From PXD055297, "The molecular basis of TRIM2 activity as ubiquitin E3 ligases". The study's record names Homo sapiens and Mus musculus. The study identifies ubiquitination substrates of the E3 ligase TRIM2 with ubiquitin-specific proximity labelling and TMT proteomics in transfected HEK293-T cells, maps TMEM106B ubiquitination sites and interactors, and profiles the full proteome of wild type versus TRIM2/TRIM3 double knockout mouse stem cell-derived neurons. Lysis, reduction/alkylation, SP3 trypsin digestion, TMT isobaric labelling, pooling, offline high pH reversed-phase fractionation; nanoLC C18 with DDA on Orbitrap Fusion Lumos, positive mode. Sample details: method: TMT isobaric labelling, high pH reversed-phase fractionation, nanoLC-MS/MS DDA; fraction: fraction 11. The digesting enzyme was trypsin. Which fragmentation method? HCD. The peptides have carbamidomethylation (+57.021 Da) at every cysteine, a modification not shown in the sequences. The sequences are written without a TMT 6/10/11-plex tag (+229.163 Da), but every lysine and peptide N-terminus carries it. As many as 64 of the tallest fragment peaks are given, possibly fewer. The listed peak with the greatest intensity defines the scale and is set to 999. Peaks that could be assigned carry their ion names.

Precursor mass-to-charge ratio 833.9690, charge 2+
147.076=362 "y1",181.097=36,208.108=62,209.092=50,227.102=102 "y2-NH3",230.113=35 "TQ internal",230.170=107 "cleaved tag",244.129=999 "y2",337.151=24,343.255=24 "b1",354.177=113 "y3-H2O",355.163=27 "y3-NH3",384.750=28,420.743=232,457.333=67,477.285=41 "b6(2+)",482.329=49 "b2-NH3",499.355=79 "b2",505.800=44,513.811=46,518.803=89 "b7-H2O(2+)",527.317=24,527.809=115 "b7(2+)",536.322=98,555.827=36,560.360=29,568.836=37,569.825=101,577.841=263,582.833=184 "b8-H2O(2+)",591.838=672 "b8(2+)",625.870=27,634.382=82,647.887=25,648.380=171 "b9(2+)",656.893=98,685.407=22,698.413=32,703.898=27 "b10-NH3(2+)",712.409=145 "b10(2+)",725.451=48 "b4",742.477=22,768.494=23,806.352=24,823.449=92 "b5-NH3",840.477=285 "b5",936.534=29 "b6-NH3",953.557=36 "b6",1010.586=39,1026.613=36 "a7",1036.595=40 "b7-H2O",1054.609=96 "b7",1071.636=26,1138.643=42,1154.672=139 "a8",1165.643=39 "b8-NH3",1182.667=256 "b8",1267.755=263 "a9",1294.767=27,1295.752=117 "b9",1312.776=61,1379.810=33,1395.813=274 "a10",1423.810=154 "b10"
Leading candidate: LRPEDITQIQPQ
Match confidence: 0.99
Modifications: only the fixed ones
Formula: C70[13C]4H124N19[15N]O23
Monoisotopic mass: 1665.9253 Da
Matched intensity: 75%
Bond coverage: 10 of 11
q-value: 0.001
Protein: Integrin beta-1 (Itgb1, P09055)
Protein positions: 106-117
Specificity: one end was not made by the enzyme
Residues the ladder does not order: P3-E4